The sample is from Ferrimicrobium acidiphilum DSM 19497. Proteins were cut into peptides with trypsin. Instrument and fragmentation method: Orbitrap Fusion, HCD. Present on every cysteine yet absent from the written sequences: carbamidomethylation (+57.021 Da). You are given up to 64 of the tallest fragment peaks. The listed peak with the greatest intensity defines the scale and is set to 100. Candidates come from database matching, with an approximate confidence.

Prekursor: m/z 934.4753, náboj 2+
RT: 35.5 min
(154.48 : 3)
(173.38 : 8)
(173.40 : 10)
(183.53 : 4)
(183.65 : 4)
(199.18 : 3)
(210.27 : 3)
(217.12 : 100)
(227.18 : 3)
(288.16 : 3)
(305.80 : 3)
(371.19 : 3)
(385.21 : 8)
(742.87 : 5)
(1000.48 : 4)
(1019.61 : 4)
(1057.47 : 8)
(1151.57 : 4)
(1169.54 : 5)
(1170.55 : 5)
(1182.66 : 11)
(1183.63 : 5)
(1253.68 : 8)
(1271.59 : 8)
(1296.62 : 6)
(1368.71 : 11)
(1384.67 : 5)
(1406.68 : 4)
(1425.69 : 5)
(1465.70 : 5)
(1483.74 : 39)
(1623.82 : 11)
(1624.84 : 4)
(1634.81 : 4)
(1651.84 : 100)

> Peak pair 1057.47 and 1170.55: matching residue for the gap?
The interval measures 113.08 and matches leucine or isoleucine (L/I), residue mass 113.08.

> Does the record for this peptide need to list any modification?
Yes, the peptide has deamidation on N12.

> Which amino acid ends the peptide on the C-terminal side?
Threonine, symbol T.

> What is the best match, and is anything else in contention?
LLEQLTIAHYAN[Deamidated]DPAPT
Est. probability: 98%

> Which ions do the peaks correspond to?
- y_2, 217.12
- b_15, 1651.84
- b_13, 1483.74
- b_12, 1368.71
- b_10, 1182.66
- y_4, 385.21
- y_12, 1271.59
- b_11, 1253.68
- y_10, 1057.47
- y_11, 1170.55
- y_13, 1384.67
- b_9, 1019.61
- b_15-NH3, 1634.81
- a_2, 199.18
- b_2, 227.18
- y_3, 288.16

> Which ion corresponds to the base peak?
That peak, m/z 217.12, is y_2: the last 2 residues (PT), charge 1+.

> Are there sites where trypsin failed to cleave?
Zero missed sites.